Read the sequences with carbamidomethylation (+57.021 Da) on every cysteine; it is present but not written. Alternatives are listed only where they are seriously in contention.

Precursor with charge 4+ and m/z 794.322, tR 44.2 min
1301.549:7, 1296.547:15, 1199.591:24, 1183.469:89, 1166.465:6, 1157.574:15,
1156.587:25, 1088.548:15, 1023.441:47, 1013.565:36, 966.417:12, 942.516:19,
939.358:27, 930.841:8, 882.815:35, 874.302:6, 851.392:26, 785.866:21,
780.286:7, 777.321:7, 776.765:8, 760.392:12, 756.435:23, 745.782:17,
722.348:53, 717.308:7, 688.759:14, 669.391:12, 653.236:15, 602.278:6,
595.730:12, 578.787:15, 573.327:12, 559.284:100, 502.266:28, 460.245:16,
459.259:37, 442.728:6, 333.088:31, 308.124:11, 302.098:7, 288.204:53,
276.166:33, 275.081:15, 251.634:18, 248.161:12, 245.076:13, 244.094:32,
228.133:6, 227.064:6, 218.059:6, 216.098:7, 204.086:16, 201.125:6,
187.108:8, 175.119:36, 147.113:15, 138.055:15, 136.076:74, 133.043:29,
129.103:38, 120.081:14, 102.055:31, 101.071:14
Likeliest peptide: KDKDDDGGEDDDANCNLICGDEYGPETR via the M+1 peak 90%
Calculated monoisotopic mass: 3172.2469 Da
Share of listed intensity explained: 61%
Backbone bonds with an ion: 17 of 27
Protein match: ATP-dependent RNA helicase A (DHX9, Q08211)
Precursor neutral mass: 3173.259 Da (M+1 peak)
Annotation: E immonium 102.055, C(cam) immonium 133.043, Y immonium 136.076, y1 175.119, internal CG 218.059, internal NL 228.133, internal GGE 244.094, internal ED 245.076, y4^2 251.634, internal NC 275.081, y2 276.166, internal GED 302.098, internal CGD 333.088, y4 502.266, y5 559.284, b11^2 595.730, b5 602.278, b12^2 653.236, b13^2 688.759, b6 717.308, y6 722.348, b14^2 745.782, y7 851.392, b16-NH3^2 874.302, b16^2 882.815, b17-NH3^2 930.841, b17^2 939.358, y8 966.417, y9 1023.441, y10 1183.469, y11 1296.547

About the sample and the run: The sample originates from Homo sapiens. Conditions of this sample: material: kidney tissue; method: LC-MS/MS, Q Exactive HF. The sample was digested using trypsin. Ion dissociation was performed by HCD.